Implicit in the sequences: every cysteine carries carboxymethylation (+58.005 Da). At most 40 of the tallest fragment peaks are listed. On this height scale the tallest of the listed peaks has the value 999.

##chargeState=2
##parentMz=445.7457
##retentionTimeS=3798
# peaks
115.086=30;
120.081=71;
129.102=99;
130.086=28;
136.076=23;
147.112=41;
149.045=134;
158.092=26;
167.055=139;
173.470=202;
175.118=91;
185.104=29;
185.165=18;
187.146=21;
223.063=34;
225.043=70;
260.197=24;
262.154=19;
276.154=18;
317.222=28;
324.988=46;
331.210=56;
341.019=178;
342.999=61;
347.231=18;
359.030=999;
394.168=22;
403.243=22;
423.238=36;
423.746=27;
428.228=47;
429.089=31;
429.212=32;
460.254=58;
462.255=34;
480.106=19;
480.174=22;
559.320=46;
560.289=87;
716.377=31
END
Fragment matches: 175.118 y1 | 331.210 y3 | 460.254 y4 | 559.320 y5 | 185.104 b1 | 560.289 b4 | 716.377 b6 | 158.092 y1-NH3 | 403.243 a3 | 120.081 imm(F)
Leading candidate: (fo)-RFVEVGR
Reliability: 0.80
Observed mass: 889.477 Da

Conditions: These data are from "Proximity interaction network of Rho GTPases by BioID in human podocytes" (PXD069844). Sample: Homo sapiens. Conditions of this sample: material: immortalized podocytes, streptavidin pulldown. Proteolysis: trypsin. Spectra were acquired on Orbitrap Fusion.